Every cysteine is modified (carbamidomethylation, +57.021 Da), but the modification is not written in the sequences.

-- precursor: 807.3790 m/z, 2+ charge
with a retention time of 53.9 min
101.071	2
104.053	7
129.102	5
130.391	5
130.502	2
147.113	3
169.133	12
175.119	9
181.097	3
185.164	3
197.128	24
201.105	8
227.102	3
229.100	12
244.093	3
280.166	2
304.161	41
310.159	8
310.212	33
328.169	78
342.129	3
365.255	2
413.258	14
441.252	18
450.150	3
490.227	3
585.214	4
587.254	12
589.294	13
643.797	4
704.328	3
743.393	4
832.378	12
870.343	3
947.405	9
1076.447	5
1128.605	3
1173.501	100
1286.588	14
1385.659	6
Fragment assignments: 175.119 is y1 +R, 304.161 is y2 +E, 490.227 is y4 +AD, 589.294 is y5 +V, 832.378 is y7 +QD, 947.405 is y8 +D, 1076.447 is y9 +E, 1173.501 is y10 +P, 587.254 is y10(2+), 1286.588 is y11 +L, 643.797 is y11(2+), 1385.659 is y12 +V, 229.100 is b2 +MP, 328.169 is b3 +V, 441.252 is b4 +L, 310.159 is b3-18, 201.105 is a2, 413.258 is a4, 169.133 is internal-PV-28, 197.128 is internal-PV, 227.102 is internal-PE, 244.093 is internal-DQ, 310.212 is internal-PVL, 342.129 is internal-PED, 585.214 is internal-PEDQD, 101.071 is imm Q, 104.053 is imm M
Sequences that fit:
#1 MPVLPEDQDVADER (prob. 99%)
Calculated monoisotopic mass: 1612.7403 Da | Precursor mass error: +2.0 ppm | Explained intensity: 92% | Bonds covered: 10 of 13 | Species: Homo sapiens | Precursor neutral mass: 1612.743 Da | Order not shown by the fragments: M1-P2, Q8-D9, A11-D12

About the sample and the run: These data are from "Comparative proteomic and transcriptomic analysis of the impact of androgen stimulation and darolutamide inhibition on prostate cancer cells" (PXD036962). The sample under study is from Homo sapiens. Recorded for this sample: strain: VCaP; material: prostate cancer cell line. The peptides come from proteins digested with trypsin. Spectra were acquired by HCD fragmentation; the instrument was Q Exactive Plus.